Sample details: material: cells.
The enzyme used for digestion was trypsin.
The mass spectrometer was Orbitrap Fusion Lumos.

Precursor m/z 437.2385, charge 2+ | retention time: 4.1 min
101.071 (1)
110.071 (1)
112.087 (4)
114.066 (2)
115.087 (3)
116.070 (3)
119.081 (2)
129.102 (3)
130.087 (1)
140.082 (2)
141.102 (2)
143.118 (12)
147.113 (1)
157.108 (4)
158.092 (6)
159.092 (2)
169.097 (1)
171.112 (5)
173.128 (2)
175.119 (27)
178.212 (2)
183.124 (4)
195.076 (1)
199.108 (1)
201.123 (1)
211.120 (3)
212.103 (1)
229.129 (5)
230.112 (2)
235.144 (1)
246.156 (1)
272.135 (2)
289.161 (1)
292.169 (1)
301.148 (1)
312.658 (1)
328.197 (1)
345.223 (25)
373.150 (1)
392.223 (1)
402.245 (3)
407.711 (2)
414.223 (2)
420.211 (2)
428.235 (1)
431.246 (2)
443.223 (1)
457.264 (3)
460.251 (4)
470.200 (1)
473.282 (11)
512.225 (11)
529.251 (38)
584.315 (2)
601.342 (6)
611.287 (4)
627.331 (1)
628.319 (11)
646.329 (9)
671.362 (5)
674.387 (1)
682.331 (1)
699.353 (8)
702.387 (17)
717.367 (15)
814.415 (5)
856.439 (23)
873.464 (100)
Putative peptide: RAWDVAR
Confidence: 99%
Not ruled out: none
Mass error: +0.9 ppm
Explained intensity: 71%
Bonds covered: 6 of 6
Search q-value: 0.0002
Observed mass: 872.462 Da
Order not fixed by the main ion series: none
Labelled peaks: 112.09 imm(R-NH3); 143.12 int VA-CO; 157.11 y1-H2O; 158.09 y1-NH3; 159.09 imm(W); 171.11 int VA; 175.12 y1; 211.12 b2-NH3; 229.13 y2-NH3; 246.16 y2; 328.20 y3-NH3; 345.22 y3; 373.15 int AWD; 414.22 b3; 428.24 parent-H2O 2+; 443.22 y4-NH3; 460.25 y4; 512.23 b4-NH3; 529.25 b4; 611.29 b5-NH3; 628.32 b5; 646.33 y5; 671.36 a6; 682.33 b6-NH3; 699.35 b6; 717.37 y6; 873.46 parent